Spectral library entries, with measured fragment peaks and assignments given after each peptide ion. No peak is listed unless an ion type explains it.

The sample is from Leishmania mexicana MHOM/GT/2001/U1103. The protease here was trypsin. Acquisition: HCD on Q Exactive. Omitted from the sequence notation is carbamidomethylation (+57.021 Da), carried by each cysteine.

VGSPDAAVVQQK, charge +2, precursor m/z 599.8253
185.092[412] int. SP; 213.087[874] int. PD; 226.118[119] b3-H2O; 228.134[207] int. VQ; 242.149[215] int. AAV; 244.129[203] b3; 257.125[147] int. QQ; 257.161[282] y2-H2O; 258.108[226] int. DAA; 258.144[442] y2-NH3
275.171[357] y2; 282.109[486] int. SPD-H2O; 284.124[682] int. PDA; 300.118[222] int. SPD; 341.219[135] int. AAVV; 355.161[708] int. PDAA; 357.175[268] int. DAAV; 385.219[679] y3-H2O; 386.203[705] y3-NH3; 403.229[423] y3
454.230[463] int. PDAAV; 478.265[357] y9++; 502.298[949] y4; 553.298[173] int. PDAAVV; 580.275[119] b7-H2O; 672.403[637] y6; 679.344[119] b8-H2O; 743.440[944] y7; 858.466[999] y8; 955.522[476] y9
1099.579[140] y11
Probability: 0.99

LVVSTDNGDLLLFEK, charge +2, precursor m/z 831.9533
185.165[999] a2; 187.108[111] int. VS; 199.180[57] int. LL-CO; 213.160[860] b2; 227.175[107] int. LL; 249.123[59] int. FE-CO; 258.145[169] y2-H2O; 276.156[138] y2; 277.118[65] int. FE; 286.140[64] int. GDL
287.099[61] int. DNG; 312.227[53] b3; 400.183[53] int. NGDL; 402.125[56] int. DNGD; 423.224[325] y3; 536.309[288] y4; 649.393[146] y5; 762.477[150] y6; 934.529[88] y8; 1048.568[99] y9
1163.594[68] y10; 1264.643[58] y11; 1351.674[102] y12; 1352.678[113] y12 13C
Probability: 0.99